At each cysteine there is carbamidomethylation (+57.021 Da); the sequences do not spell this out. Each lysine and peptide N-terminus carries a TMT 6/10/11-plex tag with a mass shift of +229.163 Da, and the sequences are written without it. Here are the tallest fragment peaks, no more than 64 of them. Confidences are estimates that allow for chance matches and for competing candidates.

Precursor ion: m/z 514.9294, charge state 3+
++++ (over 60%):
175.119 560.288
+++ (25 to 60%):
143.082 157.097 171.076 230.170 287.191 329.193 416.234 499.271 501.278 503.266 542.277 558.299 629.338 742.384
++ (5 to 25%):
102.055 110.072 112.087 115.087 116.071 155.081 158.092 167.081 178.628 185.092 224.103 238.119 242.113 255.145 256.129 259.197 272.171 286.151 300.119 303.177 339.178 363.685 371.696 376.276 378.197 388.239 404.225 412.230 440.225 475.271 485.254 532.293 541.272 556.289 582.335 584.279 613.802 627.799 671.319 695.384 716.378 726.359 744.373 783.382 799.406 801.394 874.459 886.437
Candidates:
1. GESGPSGP[Oxidation]AGPTGAR (prob. 90%)
Molecular formula: C60[13C]4H104N19[15N]O24; Precursor mass error: +1.7 ppm; Cleavages seen: 13 of 14; Precursor neutral mass: 1541.766 Da; Order not shown by the fragments: G13-A14
Annotation:
immonium E: 102.055
immonium R-NH3: 112.087
int. GP[Oxidation]-CO: 143.082
int. GP: 155.081
int. PS-CO: 157.097
y1-NH3: 158.092
int. PS-H2O: 167.081
int. GP[Oxidation]: 171.076
y1: 175.119
int. PS: 185.092
int. SGP-H2O: 224.103
cleaved tag: 230.170
int. GPT-H2O: 238.119
int. SGP: 242.113
int. GPT: 256.129
a1: 259.197
y3-NH3: 286.151
b1: 287.191
y3: 303.177
y8++: 371.696
a2: 388.239
y4: 404.225
b2: 416.234
a3: 475.271
b3-H2O: 485.254
y5: 501.278
b3: 503.266
a4: 532.293
y6-NH3: 541.272
b4-H2O: 542.277
y6: 558.299
b4: 560.288
y7: 629.338
a6: 716.378
b6-H2O: 726.359
y8: 742.384
b6: 744.373
b7-H2O: 783.382
y9: 799.406
b7: 801.394
y10: 886.437

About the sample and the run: Sample origin: Homo sapiens. Cross-sectional case-control study comparing the corneal stroma proteome of eyes with low versus high myopia, using lenticules removed during small incision lenticule extraction surgery. Nine eyes per group were pooled into three mixtures per group, labelled with TMT and analysed together in one multiplex split into fractions; key proteins were validated by PRM. Sample details: run type: fraction series; material: corneal stroma tissue (surgical lenticule); clinical group: myopia; tmt channels: low myopia (3 pools) and high myopia (3 pools); fraction: fraction 2. The protease used was trypsin. MS instrument: Q Exactive | fragmentation: HCD.